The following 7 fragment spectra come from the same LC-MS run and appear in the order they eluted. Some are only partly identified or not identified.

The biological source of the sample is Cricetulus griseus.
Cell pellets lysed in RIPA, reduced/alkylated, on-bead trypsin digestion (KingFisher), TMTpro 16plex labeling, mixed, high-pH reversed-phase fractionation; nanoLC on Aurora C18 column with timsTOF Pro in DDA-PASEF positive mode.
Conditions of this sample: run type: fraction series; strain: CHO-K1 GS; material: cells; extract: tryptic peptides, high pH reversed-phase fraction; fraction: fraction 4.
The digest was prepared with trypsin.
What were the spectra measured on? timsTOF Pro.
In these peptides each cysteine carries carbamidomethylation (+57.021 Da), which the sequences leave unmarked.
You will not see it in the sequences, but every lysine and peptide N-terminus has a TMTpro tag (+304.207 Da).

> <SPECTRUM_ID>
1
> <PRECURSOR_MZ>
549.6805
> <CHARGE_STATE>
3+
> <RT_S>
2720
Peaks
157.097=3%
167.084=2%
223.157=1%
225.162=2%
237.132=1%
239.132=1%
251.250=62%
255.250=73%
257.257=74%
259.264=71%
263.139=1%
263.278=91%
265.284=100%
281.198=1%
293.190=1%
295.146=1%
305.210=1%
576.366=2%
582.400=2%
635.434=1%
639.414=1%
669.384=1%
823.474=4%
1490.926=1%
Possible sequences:
  KSPSSTK, probability 0.60
Precursor neutral mass: 1646.020 Da
Fragment assignments: 823.474 [y5]

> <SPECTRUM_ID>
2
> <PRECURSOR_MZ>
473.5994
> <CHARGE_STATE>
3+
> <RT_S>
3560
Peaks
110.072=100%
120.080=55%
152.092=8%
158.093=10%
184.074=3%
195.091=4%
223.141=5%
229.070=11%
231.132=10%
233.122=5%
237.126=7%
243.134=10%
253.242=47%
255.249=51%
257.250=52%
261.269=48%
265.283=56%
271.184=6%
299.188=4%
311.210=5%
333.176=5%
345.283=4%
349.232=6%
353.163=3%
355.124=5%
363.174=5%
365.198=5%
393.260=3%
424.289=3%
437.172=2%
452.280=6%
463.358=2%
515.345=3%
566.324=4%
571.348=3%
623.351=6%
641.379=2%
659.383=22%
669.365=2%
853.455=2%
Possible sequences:
  FNGHSGVQLR, probability 0.90
Modifications: only the fixed ones; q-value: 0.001; Precursor neutral mass: 1417.776 Da
Fragment assignments: 110.072 [imm H], 120.080 [imm F], 659.383 [y6], 158.093 [y1-NH3], 452.280 [b1], 623.351 [b3], 566.324 [b2], 424.289 [a1], 853.455 [y8], 641.379 [y6-H2O]

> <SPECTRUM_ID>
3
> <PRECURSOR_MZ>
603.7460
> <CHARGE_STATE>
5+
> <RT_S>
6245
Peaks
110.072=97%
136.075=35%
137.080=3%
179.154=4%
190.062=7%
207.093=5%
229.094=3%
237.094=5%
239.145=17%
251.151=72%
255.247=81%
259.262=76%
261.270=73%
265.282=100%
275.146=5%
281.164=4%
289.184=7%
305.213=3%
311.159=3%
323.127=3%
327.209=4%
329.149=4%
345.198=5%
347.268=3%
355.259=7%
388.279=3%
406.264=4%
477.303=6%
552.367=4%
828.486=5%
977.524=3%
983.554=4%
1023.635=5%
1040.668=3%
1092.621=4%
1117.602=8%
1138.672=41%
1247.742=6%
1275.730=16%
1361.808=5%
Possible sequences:
  TANKDHLVTAYNHLFETK, probability 0.90
Modifications: only the fixed ones; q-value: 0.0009; Precursor neutral mass: 3013.694 Da
Fragment assignments: 110.072 [imm H], 1138.672 [b5], 136.075 [imm Y], 1275.730 [b6], 1247.742 [a6], 477.303 [b2], 1023.635 [b4], 828.486 [y4], 406.264 [b1], 552.367 [y2], 305.213 [intact tag], 137.080 [imm Y isotope]

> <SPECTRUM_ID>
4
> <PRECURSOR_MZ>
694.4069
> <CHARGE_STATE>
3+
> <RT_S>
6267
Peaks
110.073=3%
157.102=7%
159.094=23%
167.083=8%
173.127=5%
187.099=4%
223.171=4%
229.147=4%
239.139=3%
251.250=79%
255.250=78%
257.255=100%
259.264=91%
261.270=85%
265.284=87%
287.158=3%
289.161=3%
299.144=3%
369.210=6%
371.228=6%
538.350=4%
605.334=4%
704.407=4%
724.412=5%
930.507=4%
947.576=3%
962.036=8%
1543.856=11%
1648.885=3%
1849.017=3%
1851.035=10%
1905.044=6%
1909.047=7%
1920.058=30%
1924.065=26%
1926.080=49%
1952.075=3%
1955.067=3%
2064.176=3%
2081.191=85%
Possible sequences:
  WNVSRPSLLADSK, probability 0.90
Modifications: only the fixed ones; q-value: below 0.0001; Precursor neutral mass: 2080.199 Da
Fragment assignments: 2081.191 [prec], 159.094 [imm W], 1543.856 [b11], 724.412 [y4], 538.350 [y2], 605.334 [b2], 930.507 [b5-NH3], 704.407 [b3]

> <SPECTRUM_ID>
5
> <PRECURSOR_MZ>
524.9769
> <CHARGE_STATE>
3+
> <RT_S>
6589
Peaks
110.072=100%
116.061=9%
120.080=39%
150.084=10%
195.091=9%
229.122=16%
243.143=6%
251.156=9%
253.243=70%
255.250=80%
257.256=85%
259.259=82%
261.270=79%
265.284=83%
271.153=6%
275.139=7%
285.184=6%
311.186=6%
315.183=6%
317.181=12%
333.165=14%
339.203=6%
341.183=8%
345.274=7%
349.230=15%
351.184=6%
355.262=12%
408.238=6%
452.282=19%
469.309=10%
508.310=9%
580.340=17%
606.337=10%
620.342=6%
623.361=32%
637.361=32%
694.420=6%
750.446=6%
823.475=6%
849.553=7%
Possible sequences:
  FQGLSLPTHLR, probability 0.99
Modifications: only the fixed ones; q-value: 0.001; Precursor neutral mass: 1571.909 Da
Fragment assignments: 110.072 [imm H], 120.080 [imm F], 637.361 [b3], 623.361 [y5], 452.282 [b1], 580.340 [b2], 606.337 [y5-NH3], 823.475 [y7], 408.238 [y3-NH3], 750.446 [b4]

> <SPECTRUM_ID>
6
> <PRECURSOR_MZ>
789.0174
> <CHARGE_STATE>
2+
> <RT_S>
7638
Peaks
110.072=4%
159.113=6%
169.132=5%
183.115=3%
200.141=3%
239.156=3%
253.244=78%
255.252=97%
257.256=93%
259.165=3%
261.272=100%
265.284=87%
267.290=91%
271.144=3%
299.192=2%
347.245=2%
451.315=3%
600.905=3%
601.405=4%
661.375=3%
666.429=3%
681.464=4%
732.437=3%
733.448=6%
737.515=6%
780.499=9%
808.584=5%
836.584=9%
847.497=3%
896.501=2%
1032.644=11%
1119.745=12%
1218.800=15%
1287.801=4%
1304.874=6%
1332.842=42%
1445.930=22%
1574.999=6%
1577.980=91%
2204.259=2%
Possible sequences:
  KPTAIVNII, probability 0.90
Modifications: only the fixed ones; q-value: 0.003; Precursor neutral mass: 1576.020 Da
Fragment assignments: 1332.842 [b7], 1445.930 [b8], 1218.800 [b6], 1119.745 [b5], 780.499 [prec-NH3++], 737.515 [b1], 600.905 [b6-H2O++]

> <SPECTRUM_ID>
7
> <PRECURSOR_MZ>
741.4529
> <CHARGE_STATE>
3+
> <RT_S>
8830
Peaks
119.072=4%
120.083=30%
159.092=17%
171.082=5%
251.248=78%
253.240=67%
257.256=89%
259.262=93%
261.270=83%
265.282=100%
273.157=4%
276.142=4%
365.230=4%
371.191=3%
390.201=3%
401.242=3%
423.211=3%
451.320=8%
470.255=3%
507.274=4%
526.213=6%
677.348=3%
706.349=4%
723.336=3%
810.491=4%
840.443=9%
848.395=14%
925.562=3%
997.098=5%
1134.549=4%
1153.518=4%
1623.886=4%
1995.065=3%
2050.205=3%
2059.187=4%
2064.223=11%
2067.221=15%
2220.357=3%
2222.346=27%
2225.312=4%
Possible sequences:
  SDFSVWSILKK, probability 0.75
  QGNHTEAALLKK, probability 0.15
Different peptides fit this precursor.
Precursor neutral mass: 2221.337 Da
Fragment assignments (first sequence): 120.083 [imm F], 2222.346 [prec], 159.092 [imm W], 840.443 [b5], 451.320 [y1], 507.274 [b2]